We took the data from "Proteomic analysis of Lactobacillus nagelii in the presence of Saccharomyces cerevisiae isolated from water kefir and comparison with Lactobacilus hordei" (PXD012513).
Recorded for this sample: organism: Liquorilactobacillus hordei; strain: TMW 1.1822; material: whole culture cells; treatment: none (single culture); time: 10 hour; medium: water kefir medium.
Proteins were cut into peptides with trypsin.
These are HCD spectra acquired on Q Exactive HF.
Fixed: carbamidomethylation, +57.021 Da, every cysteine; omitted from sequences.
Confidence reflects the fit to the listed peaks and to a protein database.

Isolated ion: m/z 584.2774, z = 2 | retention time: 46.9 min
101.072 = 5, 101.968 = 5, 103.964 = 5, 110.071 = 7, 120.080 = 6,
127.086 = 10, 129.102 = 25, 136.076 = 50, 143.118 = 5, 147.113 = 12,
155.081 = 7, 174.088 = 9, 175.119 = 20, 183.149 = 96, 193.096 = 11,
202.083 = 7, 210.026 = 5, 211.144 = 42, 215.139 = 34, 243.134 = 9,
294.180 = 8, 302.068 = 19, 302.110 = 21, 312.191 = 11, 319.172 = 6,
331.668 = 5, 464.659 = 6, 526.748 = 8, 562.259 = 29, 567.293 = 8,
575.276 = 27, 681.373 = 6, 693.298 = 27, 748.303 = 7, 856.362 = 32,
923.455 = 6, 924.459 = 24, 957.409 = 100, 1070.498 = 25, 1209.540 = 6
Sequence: PLTYMNESGR, 0.99
PTMs: none; Elemental formula: C49H78N14O17S; Calculated monoisotopic mass: 1166.5390 Da; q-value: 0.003; Protein: Peptidyl-tRNA hydrolase (pth, A0A3S6QMI0); Observed mass: 1166.540 Da
Explained peaks:
136.076,imm. Y
175.119,y_1
183.149,a_2
211.144,b_2
215.139,LT internal
294.180,b_3-18
312.191,b_3
319.172,y_3
526.748,y_9-18^2
562.259,y_5
575.276,p-18^2
693.298,y_6
856.362,y_7
957.409,y_8
1070.498,y_9